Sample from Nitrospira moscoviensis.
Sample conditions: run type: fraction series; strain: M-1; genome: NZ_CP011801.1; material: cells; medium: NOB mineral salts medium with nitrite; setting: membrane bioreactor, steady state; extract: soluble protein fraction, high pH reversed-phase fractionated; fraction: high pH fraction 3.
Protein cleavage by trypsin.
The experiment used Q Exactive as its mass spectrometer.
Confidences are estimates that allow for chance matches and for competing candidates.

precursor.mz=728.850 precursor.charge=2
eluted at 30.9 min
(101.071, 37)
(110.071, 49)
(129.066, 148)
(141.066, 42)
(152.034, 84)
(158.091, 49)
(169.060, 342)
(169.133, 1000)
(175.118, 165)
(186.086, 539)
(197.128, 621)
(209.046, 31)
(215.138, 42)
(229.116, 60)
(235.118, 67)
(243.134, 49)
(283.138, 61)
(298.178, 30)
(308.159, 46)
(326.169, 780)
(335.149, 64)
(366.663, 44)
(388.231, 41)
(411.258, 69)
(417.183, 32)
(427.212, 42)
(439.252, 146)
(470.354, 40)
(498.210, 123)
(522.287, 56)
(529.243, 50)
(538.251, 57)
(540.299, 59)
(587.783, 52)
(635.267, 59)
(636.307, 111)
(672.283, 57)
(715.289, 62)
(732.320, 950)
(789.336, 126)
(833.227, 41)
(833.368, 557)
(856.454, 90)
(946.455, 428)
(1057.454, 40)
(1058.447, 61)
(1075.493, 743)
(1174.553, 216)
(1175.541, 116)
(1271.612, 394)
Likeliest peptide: GQPVEITPHYC[Carbamidomethyl]R, very high, 99%
Molecular formula: C63H97N19O19S; Matched intensity: 87%; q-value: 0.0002; Taxon: Nitrospira moscoviensis; Residues whose order the peaks leave open: G1-Q2
What each peak is: imm. Q (101.071), imm. H (110.071), a2 (158.091), b2-NH3 (169.060), internal-PV-CO (169.133), y1 (175.118), b2 (186.086), internal-PV (197.128), internal-IT (215.138), internal-VE (229.116), internal-PH (235.118), internal-EI (243.134), b3 (283.138), internal-PVE-H2O (308.159), internal-PVE (326.169), y2 (335.149), y6++ (417.183), internal-PVEI (439.252), y3 (498.210), y8-H2O++ (529.243), y8++ (538.251), internal-PVEIT (540.299), y9++ (587.783), y4 (635.267), y10++ (636.307), y5-NH3 (715.289), y5 (732.320), y6 (833.368), y7 (946.455), y8 (1075.493), y9 (1174.553), y10 (1271.612)